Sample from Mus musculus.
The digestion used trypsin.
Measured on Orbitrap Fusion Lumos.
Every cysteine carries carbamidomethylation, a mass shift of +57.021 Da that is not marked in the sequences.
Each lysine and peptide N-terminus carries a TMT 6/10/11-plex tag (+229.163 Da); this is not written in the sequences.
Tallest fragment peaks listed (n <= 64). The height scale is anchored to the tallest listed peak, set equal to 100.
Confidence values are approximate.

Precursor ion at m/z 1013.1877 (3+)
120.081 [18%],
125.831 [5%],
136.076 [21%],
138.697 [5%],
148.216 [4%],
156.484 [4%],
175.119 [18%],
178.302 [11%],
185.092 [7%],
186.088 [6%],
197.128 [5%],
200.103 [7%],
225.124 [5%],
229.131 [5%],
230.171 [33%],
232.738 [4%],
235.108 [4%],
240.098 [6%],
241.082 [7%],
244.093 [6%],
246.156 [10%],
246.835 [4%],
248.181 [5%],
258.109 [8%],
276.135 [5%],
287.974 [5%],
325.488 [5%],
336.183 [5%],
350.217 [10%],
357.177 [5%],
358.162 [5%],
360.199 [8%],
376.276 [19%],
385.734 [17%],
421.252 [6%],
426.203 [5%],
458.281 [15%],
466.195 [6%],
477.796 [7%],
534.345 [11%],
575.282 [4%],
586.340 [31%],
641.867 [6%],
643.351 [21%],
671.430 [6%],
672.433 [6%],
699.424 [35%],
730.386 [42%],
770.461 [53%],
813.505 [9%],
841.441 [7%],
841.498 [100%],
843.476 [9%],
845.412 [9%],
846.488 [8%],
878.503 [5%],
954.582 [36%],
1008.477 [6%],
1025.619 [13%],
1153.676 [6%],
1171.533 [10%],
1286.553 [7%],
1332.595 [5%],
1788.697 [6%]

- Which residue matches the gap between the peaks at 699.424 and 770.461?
  Observed difference: 71.037. Matching residue: alanine (A). Residue mass: 71.037.

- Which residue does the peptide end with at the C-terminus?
  Arginine (R)

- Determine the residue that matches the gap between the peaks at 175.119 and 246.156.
  Peak-to-peak difference 71.037; matches alanine (A), residue mass 71.037.

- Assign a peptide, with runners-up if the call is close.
  VEQIAAIAQELNELDYYDSPSVNAR, firm, 99%

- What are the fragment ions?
  841.498 b6 | 770.461 b5 | 730.386 y7 | 954.582 b7 | 699.424 b4 | 230.171 cleaved tag | 586.340 b3 | 136.076 immonium Y | 643.351 y6 | 175.119 y1 | 458.281 b2 | 1025.619 b8 | 246.156 y2 | 1171.533 y10 | 813.505 a6 | 845.412 y8 | 258.109 internal-EQ | 360.199 y3 | 200.103 internal-AQ | 185.092 internal-SP | 240.098 internal-EQ-H2O | 1008.477 y9 | 1153.676 b9 | 244.093 internal-NE | 671.430 a4 | 186.088 internal-NA | 229.131 y2-NH3 | 358.162 internal-ELD | 357.177 internal-ELN